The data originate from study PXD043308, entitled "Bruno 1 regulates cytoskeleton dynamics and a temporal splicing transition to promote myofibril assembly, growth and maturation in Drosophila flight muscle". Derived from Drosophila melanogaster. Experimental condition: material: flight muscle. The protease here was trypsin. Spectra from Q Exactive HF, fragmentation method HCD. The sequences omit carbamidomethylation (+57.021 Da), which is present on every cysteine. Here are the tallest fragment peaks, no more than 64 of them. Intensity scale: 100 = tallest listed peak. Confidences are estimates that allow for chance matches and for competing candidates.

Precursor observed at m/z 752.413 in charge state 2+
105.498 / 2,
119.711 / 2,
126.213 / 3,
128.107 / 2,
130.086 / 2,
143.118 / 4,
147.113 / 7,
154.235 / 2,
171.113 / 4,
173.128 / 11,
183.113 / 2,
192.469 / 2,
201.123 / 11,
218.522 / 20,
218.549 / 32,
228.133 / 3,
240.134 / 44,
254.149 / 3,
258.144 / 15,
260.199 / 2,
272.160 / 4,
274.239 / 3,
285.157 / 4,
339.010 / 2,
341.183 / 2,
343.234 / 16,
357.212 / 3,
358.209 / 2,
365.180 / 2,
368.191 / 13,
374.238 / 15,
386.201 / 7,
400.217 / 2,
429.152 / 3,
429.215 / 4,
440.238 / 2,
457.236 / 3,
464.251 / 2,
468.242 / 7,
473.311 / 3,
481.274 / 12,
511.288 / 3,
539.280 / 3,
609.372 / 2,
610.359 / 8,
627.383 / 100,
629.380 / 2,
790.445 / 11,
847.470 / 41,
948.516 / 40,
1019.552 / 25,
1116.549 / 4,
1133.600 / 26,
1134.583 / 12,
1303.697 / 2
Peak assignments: y1-NH3 130.09, int GL-CO 143.12, y1 147.11, int GL 171.11, a2 173.13, b2-H2O 183.11, b2 201.12, int LN 228.13, b3-H2O 240.13, int PGV 254.15, b3 258.14, y2 260.20, int TGL 272.16, int GLN 285.16, y3-NH3 357.21, int PGVN 368.19, y3 374.24, int TGLN 386.20, int LNAT 400.22, b5-NH3 468.24, y4 473.31, int PGVNL 481.27, b6-NH3 539.28, y6-NH3 610.36, y6 627.38, y7 790.45, y8 847.47, y9 948.52, y10 1019.55, y11 1133.60, y13 1303.70
Peptide candidates:
1) VTGLNATGYPGVNLK [very high]
Chemical formula: C67H110N18O21
Monoisotopic mass: 1502.8093 Da
Intensity explained: 77%
Bonds covered: 12 of 14
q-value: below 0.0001